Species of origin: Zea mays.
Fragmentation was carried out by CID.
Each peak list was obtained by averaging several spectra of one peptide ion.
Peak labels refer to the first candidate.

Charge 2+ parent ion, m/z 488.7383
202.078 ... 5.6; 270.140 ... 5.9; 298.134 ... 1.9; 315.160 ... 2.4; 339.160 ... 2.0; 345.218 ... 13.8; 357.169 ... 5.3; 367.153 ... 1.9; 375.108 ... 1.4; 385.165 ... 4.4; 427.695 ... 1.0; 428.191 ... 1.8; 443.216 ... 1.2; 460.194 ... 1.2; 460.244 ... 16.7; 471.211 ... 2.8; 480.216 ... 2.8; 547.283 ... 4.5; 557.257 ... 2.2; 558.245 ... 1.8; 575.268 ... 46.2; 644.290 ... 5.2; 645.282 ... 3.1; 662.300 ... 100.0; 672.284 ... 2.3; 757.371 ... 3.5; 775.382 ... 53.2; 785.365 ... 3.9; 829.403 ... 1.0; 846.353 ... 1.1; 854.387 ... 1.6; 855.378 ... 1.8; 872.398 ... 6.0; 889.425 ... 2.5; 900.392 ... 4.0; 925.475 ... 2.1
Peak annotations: 662.30 y6 | 775.38 y7 | 575.27 y5 | 460.24 y4 | 345.22 y3 | 872.40 y8-NH3 | 202.08 b2 | 644.29 y6-H2O | 385.17 b4-NH3 | 757.37 y7-H2O | 645.28 y6-H2O M+1 | 480.22 parent-NH3²⁺ | 889.43 y8 | 315.16 b3 | 557.26 y5-H2O | 298.13 b3-NH3 | 558.25 y5-NH3 | 375.11 internal SDDG | 443.22 y4-NH3
Leading candidate: SNLSDDGLR (99%)
Mods: none